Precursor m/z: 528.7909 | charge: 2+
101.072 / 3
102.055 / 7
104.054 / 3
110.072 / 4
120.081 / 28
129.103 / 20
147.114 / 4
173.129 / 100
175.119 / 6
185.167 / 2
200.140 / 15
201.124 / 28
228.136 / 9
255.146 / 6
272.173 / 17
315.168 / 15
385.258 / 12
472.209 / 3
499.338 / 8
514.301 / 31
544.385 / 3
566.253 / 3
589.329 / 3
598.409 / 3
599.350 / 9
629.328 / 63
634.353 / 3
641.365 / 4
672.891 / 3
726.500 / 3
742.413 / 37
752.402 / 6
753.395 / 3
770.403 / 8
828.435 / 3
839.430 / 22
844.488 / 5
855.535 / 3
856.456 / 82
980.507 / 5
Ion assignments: {"y1": 175.119, "y2": 272.173, "y3": 385.258, "y4": 514.301, "y5": 629.328, "y6": 742.413, "y7": 856.456, "b2": 201.124, "b3": 315.168, "y2-NH3": 255.146, "y7-NH3": 839.430, "a2": 173.129, "int LN-CO": 200.140, "int LN": 228.136, "int NLDE": 472.209, "immonium E": 102.055}
Plausible peptides: {"SLNLDELPR": "almost certain"}
Modified residues: none | Elemental formula: C45H77N13O16 | Theoretical neutral mass: 1055.5611 Da | Mass error: +5.8 ppm | Cleavages seen: 7 of 8 | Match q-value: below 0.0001 | Source protein: GTP 3',8-cyclase (moaA, A0A8S0X4F2) | Neutral mass: 1055.567 Da
Likely co-fragmented peptide: LRLEEEFGGEVEKVPVKR (4+, m/z 529.30): y4 499.338, y5 598.409, b5 641.365, y6 726.500, b6 770.403

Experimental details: The specimen is from Acididesulfobacillus acetoxydans. Sample details: strain: DSM 29876; material: cells; medium: anoxic basal medium with glycerol and yeast extract; time: mid-exponential phase; treatment: nitrate as electron acceptor (20 mM nitrate). The enzyme used for digestion was trypsin. Acquired on Orbitrap Exploris 480 with HCD.